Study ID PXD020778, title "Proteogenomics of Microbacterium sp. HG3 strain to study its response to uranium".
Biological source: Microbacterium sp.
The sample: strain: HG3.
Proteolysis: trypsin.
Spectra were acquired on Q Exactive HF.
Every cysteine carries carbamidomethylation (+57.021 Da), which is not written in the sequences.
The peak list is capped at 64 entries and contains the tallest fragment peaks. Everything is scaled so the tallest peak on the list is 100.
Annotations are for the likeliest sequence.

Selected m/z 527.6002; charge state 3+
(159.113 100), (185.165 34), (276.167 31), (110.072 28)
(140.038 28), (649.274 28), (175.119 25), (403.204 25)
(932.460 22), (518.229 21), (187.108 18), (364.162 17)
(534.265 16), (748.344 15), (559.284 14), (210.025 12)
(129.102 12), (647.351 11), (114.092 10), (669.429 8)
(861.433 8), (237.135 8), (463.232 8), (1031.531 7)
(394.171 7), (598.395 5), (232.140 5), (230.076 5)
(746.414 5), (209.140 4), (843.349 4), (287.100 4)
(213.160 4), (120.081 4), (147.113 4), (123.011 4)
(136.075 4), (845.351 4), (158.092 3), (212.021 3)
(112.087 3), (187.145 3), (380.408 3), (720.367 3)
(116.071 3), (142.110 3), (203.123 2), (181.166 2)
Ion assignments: {"y1+ +R": 175.119, "y2+ +G": 232.140, "y4+ +GN": 403.204, "y5+ +D": 518.229, "y6+ +M": 649.274, "y7+ +V": 748.344, "y9+ +AI": 932.460, "y10+ +V": 1031.531, "b2+ +SV": 187.108, "b7+": 720.367, "y1-NH3+": 158.092, "a2+": 159.113, "int(IV-CO)": 185.165, "int(HV-CO)": 209.140, "int(IV)": 213.160, "int(HV)": 237.135, "int(DGN)": 287.100, "int(PEH)": 364.162, "int(VPEH)": 463.232, "int(PEHVA)": 534.265, "int(PEHVAI)": 647.351, "H immonium": 110.072, "R-NH3 immonium": 112.087}
Suggested sequence: SVPEHVAIVMDGNGR, probability 99%
Elemental formula: C66H109N21O22S
Calculated monoisotopic mass: 1579.7777 Da
Precursor mass error: +0.7 ppm
Explained intensity: 69%
Cleavages seen: 10 of 14
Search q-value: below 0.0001
Precursor neutral mass: 1579.779 Da
Residues whose order the peaks leave open: S1-V2, P3-H5, G12-N13